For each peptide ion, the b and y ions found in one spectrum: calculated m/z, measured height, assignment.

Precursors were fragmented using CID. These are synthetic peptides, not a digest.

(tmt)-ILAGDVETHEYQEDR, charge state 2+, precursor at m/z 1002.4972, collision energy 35
mz:290.146 ab:2 (y2)
mz:343.254 ab:25 (b1)
mz:419.188 ab:2 (y3)
mz:456.338 ab:32 (b2)
mz:527.375 ab:25 (b3)
mz:547.247 ab:5 (y4)
mz:583.324 ab:3 (b9^2+)
mz:584.397 ab:7 (b4)
mz:603.755 ab:1 (y9^2+)
mz:647.846 ab:7 (b10^2+)
mz:699.424 ab:100 (b5)
mz:710.310 ab:41 (y5)
mz:729.377 ab:4 (b11^2+)
mz:739.313 ab:2 (y12^2+)
mz:774.832 ab:5 (y13^2+)
mz:793.407 ab:8 (b12^2+)
mz:798.492 ab:17 (b6)
mz:831.374 ab:13 (y14^2+)
mz:839.353 ab:13 (y6)
mz:857.928 ab:6 (b13^2+)
mz:915.441 ab:15 (b14^2+)
mz:927.535 ab:33 (b7)
mz:976.412 ab:17 (y7)
mz:1028.583 ab:11 (b8)
mz:1077.460 ab:36 (y8)
mz:1165.641 ab:10 (b9)
mz:1206.502 ab:21 (y9)
mz:1294.684 ab:23 (b10)
mz:1305.571 ab:86 (y10)
mz:1420.598 ab:8 (y11)
mz:1457.747 ab:8 (b11)
mz:1477.619 ab:43 (y12)
mz:1548.656 ab:38 (y13)
mz:1585.806 ab:4 (b12)
mz:1661.740 ab:39 (y14)
mz:1714.849 ab:8 (b13)
mz:1829.875 ab:32 (b14)

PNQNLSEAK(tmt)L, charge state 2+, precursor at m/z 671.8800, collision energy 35
mz:212.103 ab:5 (b2)
mz:340.162 ab:15 (b3)
mz:454.204 ab:11 (b4)
mz:489.360 ab:34 (y2)
mz:560.397 ab:47 (y3)
mz:566.332 ab:3 (y8^2+)
mz:567.289 ab:31 (b5)
mz:606.333 ab:67 (b9^2+)
mz:623.354 ab:6 (y9^2+)
mz:654.321 ab:28 (b6)
mz:689.440 ab:28 (y4)
mz:776.472 ab:100 (y5)
mz:783.363 ab:7 (b7)
mz:854.400 ab:6 (b8)
mz:889.556 ab:22 (y6)
mz:1003.599 ab:21 (y7)
mz:1131.657 ab:10 (y8)

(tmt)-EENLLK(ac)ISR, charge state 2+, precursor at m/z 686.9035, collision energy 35
mz:262.151 ab:7 (y2)
mz:359.213 ab:44 (b1)
mz:375.235 ab:10 (y3)
mz:488.255 ab:54 (b2)
mz:499.790 ab:13 (b6^2+)
mz:545.341 ab:24 (y4)
mz:556.332 ab:1 (b7^2+)
mz:599.848 ab:3 (b8^2+)
mz:602.298 ab:45 (b3)
mz:658.425 ab:31 (y5)
mz:715.382 ab:55 (b4)
mz:771.509 ab:23 (y6)
mz:828.466 ab:93 (b5)
mz:885.552 ab:71 (y7)
mz:998.572 ab:100 (b6)
mz:1014.594 ab:65 (y8)
mz:1111.656 ab:37 (b7)
mz:1198.688 ab:29 (b8)

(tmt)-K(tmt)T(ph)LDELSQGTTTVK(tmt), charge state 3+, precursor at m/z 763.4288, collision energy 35
mz:288.700 ab:2 (y3^2+)
mz:294.218 ab:9 (b1^2+)
mz:376.276 ab:90 (y1)
mz:384.725 ab:32 (b2^2+)
mz:418.258 ab:1 (y6^2+)
mz:441.267 ab:15 (b3^2+)
mz:475.344 ab:43 (y2)
mz:482.287 ab:5 (y7^2+)
mz:498.780 ab:85 (b4^2+)
mz:525.803 ab:3 (y8^2+)
mz:563.302 ab:69 (b5^2+)
mz:576.392 ab:62 (y3)
mz:582.345 ab:6 (y9^2+)
mz:587.428 ab:17 (b1)
mz:619.844 ab:97 (b6^2+)
mz:663.360 ab:15 (b7^2+)
mz:677.440 ab:71 (y4)
mz:704.380 ab:17 (y11^2+)
mz:727.389 ab:54 (b8^2+)
mz:755.900 ab:2 (b9^2+)
mz:768.442 ab:2 (b2)
mz:778.487 ab:35 (y5)
mz:806.423 ab:11 (b10^2+)
mz:835.509 ab:100 (y6)
mz:851.429 ab:5 (y13^2+)
mz:856.947 ab:8 (b11^2+)
mz:881.526 ab:4 (b3)
mz:907.471 ab:17 (b12^2+)
mz:957.005 ab:15 (b13^2+)
mz:963.567 ab:33 (y7)
mz:996.553 ab:7 (b4)
mz:1050.599 ab:52 (y8)
mz:1125.596 ab:4 (b5)
mz:1163.683 ab:21 (y9)
mz:1238.680 ab:5 (b6)
mz:1292.726 ab:30 (y10)
mz:1325.712 ab:1 (b7)
mz:1407.753 ab:9 (y11)
mz:1520.837 ab:14 (y12)

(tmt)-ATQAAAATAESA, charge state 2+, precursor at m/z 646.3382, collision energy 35
mz:301.207 ab:4 (b1)
mz:306.130 ab:4 (y3)
mz:377.167 ab:4 (y4)
mz:478.214 ab:11 (y5)
mz:530.314 ab:7 (b3)
mz:549.251 ab:26 (y6)
mz:601.351 ab:100 (b4)
mz:620.289 ab:7 (y7)
mz:672.388 ab:9 (b5)
mz:691.326 ab:2 (y8)
mz:743.425 ab:16 (b6)
mz:814.462 ab:32 (b7)
mz:890.421 ab:2 (y10)
mz:915.510 ab:19 (b8)
mz:986.547 ab:14 (b9)
mz:991.469 ab:4 (y11)
mz:1115.589 ab:4 (b10)

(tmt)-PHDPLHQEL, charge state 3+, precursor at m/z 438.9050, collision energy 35
mz:132.102 ab:2 (y1)
mz:232.645 ab:19 (b2^2+)
mz:261.145 ab:1 (y2)
mz:290.158 ab:76 (b3^2+)
mz:338.684 ab:3 (b4^2+)
mz:368.703 ab:18 (y6^2+)
mz:389.203 ab:9 (y3)
mz:395.226 ab:100 (b5^2+)
mz:426.217 ab:7 (y7^2+)
mz:463.756 ab:11 (b6^2+)
mz:464.282 ab:18 (b2)
mz:526.262 ab:3 (y4)
mz:527.785 ab:17 (b7^2+)
mz:579.309 ab:23 (b3)
mz:592.307 ab:35 (b8^2+)
mz:736.399 ab:20 (y6)
mz:789.446 ab:4 (b5)
mz:851.426 ab:3 (y7)

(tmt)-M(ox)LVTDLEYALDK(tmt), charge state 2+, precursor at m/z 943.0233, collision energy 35
mz:376.276 ab:100 (y1)
mz:377.206 ab:33 (b1)
mz:490.290 ab:17 (b2)
mz:491.303 ab:17 (y2)
mz:589.358 ab:17 (b3)
mz:675.424 ab:33 (y4)
mz:805.433 ab:50 (b5)
mz:838.487 ab:33 (y5)
mz:918.517 ab:33 (b6)
mz:967.530 ab:17 (y6)
mz:1047.559 ab:17 (b7)
mz:1080.614 ab:50 (y7)
mz:1210.623 ab:17 (b8)
mz:1296.688 ab:33 (y9)
mz:1395.757 ab:33 (y10)
mz:1508.841 ab:17 (y11)
mz:1509.771 ab:50 (b11)

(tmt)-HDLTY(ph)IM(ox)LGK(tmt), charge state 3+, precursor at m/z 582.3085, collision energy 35
mz:347.212 ab:11 (y4^2+)
mz:348.698 ab:1 (b4^2+)
mz:376.276 ab:13 (y1)
mz:403.754 ab:11 (y5^2+)
mz:433.297 ab:94 (y2)
mz:470.212 ab:33 (b5^2+)
mz:482.256 ab:3 (b2)
mz:525.269 ab:2 (y6^2+)
mz:526.754 ab:25 (b6^2+)
mz:546.381 ab:63 (y3)
mz:575.793 ab:1 (y7^2+)
mz:595.340 ab:3 (b3)
mz:600.272 ab:100 (b7^2+)
mz:632.335 ab:2 (y8^2+)
mz:656.814 ab:62 (b8^2+)
mz:685.325 ab:14 (b9^2+)
mz:693.417 ab:21 (y4)
mz:696.388 ab:7 (b4)
mz:806.501 ab:3 (y5)
mz:939.417 ab:10 (b5)
mz:1052.502 ab:9 (b6)